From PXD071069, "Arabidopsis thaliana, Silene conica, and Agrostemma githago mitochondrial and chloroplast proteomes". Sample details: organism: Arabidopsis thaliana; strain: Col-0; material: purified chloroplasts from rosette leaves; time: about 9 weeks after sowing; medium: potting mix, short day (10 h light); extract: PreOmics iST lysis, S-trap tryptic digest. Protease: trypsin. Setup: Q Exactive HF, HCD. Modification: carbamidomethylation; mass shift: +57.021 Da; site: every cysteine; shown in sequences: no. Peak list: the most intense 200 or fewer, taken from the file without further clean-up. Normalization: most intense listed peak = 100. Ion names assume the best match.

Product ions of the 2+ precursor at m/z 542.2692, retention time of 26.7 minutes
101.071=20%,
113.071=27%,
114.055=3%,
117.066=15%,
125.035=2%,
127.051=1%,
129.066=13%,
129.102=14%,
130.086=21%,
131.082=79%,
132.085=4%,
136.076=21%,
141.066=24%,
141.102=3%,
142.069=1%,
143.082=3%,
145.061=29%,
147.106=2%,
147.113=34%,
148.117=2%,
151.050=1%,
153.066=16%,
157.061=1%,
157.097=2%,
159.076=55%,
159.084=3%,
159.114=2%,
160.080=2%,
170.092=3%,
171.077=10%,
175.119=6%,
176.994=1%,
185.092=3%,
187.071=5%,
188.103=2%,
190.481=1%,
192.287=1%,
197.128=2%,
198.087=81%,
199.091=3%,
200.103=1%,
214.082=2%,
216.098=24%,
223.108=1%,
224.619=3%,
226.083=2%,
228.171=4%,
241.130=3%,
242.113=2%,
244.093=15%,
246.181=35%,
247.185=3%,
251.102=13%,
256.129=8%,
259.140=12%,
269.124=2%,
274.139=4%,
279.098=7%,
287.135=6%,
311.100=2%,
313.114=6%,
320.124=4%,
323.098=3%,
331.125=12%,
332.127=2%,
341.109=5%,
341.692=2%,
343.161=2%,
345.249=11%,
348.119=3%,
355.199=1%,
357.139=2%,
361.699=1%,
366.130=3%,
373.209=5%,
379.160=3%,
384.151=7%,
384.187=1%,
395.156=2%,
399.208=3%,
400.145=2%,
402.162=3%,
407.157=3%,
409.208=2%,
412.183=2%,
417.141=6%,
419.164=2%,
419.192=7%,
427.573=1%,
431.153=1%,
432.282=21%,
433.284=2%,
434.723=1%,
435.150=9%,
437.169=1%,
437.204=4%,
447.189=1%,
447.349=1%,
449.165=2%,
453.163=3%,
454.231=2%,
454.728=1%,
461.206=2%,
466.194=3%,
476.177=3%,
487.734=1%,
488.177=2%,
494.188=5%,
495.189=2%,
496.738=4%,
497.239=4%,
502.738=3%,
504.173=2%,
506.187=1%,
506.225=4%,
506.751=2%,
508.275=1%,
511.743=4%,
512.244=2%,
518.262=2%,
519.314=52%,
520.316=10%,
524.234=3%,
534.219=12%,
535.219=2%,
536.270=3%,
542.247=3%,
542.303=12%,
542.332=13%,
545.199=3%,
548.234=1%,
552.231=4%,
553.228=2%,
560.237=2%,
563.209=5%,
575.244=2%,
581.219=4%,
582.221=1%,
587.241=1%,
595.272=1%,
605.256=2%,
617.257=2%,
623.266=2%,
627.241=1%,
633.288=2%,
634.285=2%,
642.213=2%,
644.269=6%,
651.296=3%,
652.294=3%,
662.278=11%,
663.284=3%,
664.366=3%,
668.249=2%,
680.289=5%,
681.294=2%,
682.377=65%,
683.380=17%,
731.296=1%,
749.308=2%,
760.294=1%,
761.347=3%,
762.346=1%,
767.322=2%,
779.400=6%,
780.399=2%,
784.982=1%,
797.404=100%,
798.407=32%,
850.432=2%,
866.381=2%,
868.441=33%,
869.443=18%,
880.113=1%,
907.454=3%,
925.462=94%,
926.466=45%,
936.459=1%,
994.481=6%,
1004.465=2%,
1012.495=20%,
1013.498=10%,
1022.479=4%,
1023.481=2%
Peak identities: 147.113 (y1); 246.181 (y2); 345.249 (y3); 432.282 (y4); 519.314 (y5); 682.377 (y6); 341.692 (y6 2+); 797.404 (y7); 399.208 (y7 2+); 868.441 (y8); 434.723 (y8 2+); 925.462 (y9); 1012.495 (y10); 506.751 (y10 2+); 159.076 (b2); 216.098 (b3); 287.135 (b4); 402.162 (b5); 129.102 (y1-H2O); 130.086 (y1-NH3); 228.171 (y2-H2O); 664.366 (y6-H2O); 779.400 (y7-H2O); 850.432 (y8-H2O); 907.454 (y9-H2O); 454.231 (y9-H2O 2+); 994.481 (y10-H2O); 141.066 (b2-H2O); 198.087 (b3-H2O); 269.124 (b4-H2O); 384.151 (b5-H2O); 131.082 (a2); 188.103 (a3); 259.140 (a4); 101.071 (int. GA-CO); 117.066 (int. SG-CO); 127.051 (int. SG-H2O); 129.066 (int. GA); 145.061 (int. SG); 187.071 (int. AD); 223.108 (int. YS-CO); 244.093 (int. GAD); 251.102 (int. YS); 256.129 (int. SSV-H2O); 274.139 (int. SSV); 279.098 (int. DY); 331.125 (int. SGAD); 348.119 (int. DYS-H2O); 366.130 (int. DYS); 373.209 (int. SSVV); 407.157 (int. GADY); 437.169 (int. ADYS); 437.204 (int. YSSV); 453.163 (int. DYSS); 136.076 (imm Y); 132.085 (a2 isotope); 142.069 (b2-H2O isotope); 148.117 (y1 isotope); 160.080 (b2 isotope); 199.091 (b3-H2O isotope); 247.185 (y2 isotope); 332.127 (int. SGAD isotope); 433.284 (y4 isotope); 454.728 (y9-H2O 2+ isotope); 520.316 (y5 isotope); 683.380 (y6 isotope); 780.399 (y7-H2O isotope); 798.407 (y7 isotope); 869.443 (y8 isotope); 926.466 (y9 isotope); 1013.498 (y10 isotope)
Likeliest peptide: ASGADYSSVVK (prob. 0.99)
Modifications: none
Formula: C46H74N12O18
Cleavages seen: 10 of 10
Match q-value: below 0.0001
Neutral mass: 1082.524 Da